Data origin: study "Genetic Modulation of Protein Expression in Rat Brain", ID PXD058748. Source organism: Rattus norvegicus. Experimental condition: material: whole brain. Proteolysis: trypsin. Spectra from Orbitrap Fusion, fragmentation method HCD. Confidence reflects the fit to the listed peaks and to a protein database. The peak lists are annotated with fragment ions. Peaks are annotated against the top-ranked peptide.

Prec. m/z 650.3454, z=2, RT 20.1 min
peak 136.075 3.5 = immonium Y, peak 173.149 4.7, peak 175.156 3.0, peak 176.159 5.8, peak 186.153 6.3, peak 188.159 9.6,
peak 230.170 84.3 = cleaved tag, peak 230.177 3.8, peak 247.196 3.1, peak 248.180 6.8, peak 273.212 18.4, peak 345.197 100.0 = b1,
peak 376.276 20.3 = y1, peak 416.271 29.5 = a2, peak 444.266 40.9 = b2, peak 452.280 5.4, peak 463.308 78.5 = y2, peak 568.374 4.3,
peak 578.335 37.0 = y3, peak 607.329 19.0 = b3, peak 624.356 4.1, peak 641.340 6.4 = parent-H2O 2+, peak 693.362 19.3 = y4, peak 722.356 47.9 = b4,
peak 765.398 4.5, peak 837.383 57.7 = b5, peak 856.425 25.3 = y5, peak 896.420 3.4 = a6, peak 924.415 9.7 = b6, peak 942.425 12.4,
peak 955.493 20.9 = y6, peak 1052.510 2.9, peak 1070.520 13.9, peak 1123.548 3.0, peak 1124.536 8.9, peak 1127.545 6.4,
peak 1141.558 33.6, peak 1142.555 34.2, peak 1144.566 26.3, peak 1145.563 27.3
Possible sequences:
* [TMT6plex]-DVYDDSK[TMT6plex]	very high
Molecular formula: C51[13C]8H92N10[15N]2O20
Calculated mass: 1298.6760 Da
Precursor mass error: +0.2 ppm
Matched intensity: 71%
Bond coverage: 6 of 6
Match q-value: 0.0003